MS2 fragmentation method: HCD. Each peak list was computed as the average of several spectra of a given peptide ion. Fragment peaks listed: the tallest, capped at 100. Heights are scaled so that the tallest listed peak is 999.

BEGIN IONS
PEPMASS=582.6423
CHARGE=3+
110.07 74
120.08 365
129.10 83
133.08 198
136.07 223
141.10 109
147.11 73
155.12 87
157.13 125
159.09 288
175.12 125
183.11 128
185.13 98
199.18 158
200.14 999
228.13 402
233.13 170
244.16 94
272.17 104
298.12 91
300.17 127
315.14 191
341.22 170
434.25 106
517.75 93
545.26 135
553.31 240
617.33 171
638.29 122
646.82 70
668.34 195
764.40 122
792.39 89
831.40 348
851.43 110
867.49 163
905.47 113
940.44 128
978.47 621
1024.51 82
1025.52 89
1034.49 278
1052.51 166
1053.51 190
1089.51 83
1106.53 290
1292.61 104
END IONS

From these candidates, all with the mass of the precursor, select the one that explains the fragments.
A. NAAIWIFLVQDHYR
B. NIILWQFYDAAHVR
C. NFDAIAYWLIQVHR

Candidate B.

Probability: 99%
Peak assignments: 110.07 = imm. H, 120.08 = imm. F, 136.07 = imm. Y, 159.09 = imm. W, 175.12 = y1, 200.14 = a2, 228.13 = b2, 233.13 = y4-NH3(2+), 272.17 = internal-LW-CO, 300.17 = internal-LW, 315.14 = internal-WQ, 341.22 = b3, 553.31 = y5, 638.29 = y10-NH3(2+), 668.34 = y6, 831.40 = y7, 978.47 = y8, 1106.53 = y9, 1292.61 = y10